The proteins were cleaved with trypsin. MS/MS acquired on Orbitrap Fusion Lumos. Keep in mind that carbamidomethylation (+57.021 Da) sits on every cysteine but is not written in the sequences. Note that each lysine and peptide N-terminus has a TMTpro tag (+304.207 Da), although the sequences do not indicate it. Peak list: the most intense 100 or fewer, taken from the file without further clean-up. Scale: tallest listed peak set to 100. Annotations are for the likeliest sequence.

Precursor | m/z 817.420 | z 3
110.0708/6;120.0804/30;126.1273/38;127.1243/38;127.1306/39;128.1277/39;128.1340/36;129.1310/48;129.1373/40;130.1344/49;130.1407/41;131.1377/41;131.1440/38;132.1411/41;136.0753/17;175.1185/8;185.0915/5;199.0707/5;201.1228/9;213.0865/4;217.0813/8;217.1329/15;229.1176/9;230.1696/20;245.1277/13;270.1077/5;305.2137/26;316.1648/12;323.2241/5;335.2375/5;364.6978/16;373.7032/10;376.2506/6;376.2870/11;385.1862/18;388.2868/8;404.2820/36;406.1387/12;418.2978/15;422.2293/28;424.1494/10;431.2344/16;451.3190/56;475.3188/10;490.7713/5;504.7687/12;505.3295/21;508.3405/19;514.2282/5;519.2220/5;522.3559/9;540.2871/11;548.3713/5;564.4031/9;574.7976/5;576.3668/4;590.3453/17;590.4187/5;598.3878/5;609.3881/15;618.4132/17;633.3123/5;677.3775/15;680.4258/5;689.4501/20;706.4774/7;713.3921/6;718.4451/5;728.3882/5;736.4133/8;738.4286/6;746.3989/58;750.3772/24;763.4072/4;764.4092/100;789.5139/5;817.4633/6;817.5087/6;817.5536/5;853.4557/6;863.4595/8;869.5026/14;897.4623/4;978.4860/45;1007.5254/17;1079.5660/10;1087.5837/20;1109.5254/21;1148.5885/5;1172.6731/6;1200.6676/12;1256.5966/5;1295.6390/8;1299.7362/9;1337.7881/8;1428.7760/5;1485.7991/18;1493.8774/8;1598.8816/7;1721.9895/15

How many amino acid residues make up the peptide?
16 residues long.

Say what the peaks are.
| m/z | ion |
|---|---|
| 451.3190 | y1 |
| 508.3405 | y2 |
| 609.3881 | y3 |
| 738.4286 | y4 |
| 853.4557 | y5 |
| 418.2978 | b1 |
| 475.3188 | b2 |
| 750.3772 | b4 |
| 863.4595 | b5 |
| 978.4860 | b6 |
| 1109.5254 | b7 |
| 1256.5966 | b8 |
| 120.0804 | imm F |
| 305.2137 | tag ion |
| 126.1273 | tag reporter |
| 127.1243 | tag reporter |
| 127.1306 | tag reporter |
| 128.1277 | tag reporter |
| 128.1340 | tag reporter |
| 129.1310 | tag reporter |
| 129.1373 | tag reporter |
| 130.1344 | tag reporter |
| 130.1407 | tag reporter |
| 131.1377 | tag reporter |
| 131.1440 | tag reporter |
| 132.1411 | tag reporter |

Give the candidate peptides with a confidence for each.
LGCDLDMFLDLDETGK [firm, 99%]

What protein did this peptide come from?
Poly(A) RNA polymerase, mitochondrial (Mtpap, Q9D0D3), residues 243 to 258.

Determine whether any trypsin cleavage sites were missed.
No missed cleavages.

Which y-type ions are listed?
y1, y2, y3, y4 and y5.

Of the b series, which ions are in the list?
b1, b2, b4, b5, b6, b7 and b8.